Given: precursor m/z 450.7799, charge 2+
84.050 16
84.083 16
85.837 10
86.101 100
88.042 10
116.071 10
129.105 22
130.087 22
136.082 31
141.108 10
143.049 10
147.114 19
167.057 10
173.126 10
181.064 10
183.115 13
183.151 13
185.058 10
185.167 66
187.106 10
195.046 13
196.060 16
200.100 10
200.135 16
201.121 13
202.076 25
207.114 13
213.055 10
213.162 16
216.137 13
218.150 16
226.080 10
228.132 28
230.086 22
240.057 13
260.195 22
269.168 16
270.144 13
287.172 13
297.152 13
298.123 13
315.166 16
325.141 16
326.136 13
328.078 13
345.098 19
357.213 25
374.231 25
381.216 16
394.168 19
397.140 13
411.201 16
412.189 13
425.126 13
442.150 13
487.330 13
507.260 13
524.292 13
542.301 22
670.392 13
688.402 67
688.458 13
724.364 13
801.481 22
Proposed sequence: VLGGSLNLK
Posterior probability: 0.99
PTMs: none | Bond coverage: 6 of 8 | Protein: Cadmium, zinc and cobalt-transporting ATPase (cadA, Q59465) | Location: 254-262 | Neutral mass: 899.545 Da
Labelled peaks:
84.050 16 unassigned
84.083 16 immonium K-NH3
85.837 10 unassigned
86.101 100 unassigned
88.042 10 unassigned
116.071 10 unassigned
129.105 22 y1-H2O
130.087 22 y1-NH3
136.082 31 unassigned
141.108 10 unassigned
143.049 10 unassigned
147.114 19 y1
167.057 10 unassigned
173.126 10 unassigned
181.064 10 unassigned
183.115 13 unassigned
183.151 13 unassigned
185.058 10 unassigned
185.167 66 a2
187.106 10 unassigned
195.046 13 unassigned
196.060 16 unassigned
200.100 10 unassigned
200.135 16 unassigned
201.121 13 unassigned
202.076 25 unassigned
207.114 13 unassigned
213.055 10 unassigned
213.162 16 b2
216.137 13 unassigned
218.150 16 unassigned
226.080 10 unassigned
228.132 28 int. LGG
230.086 22 unassigned
240.057 13 unassigned
260.195 22 y2
269.168 16 unassigned
270.144 13 unassigned
287.172 13 unassigned
297.152 13 int. SLN-H2O
298.123 13 unassigned
315.166 16 int. SLN
325.141 16 unassigned
326.136 13 unassigned
328.078 13 unassigned
345.098 19 unassigned
357.213 25 y3-NH3
374.231 25 y3
381.216 16 unassigned
394.168 19 unassigned
397.140 13 unassigned
411.201 16 unassigned
412.189 13 unassigned
425.126 13 unassigned
442.150 13 unassigned
487.330 13 y4
507.260 13 unassigned
524.292 13 unassigned
542.301 22 unassigned
670.392 13 y7-H2O
688.402 67 y7
688.458 13 unassigned
724.364 13 unassigned
801.481 22 y8

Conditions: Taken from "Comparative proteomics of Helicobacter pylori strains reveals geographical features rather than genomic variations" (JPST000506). Sample details: organism: Helicobacter pylori. Proteolytic enzyme: trypsin.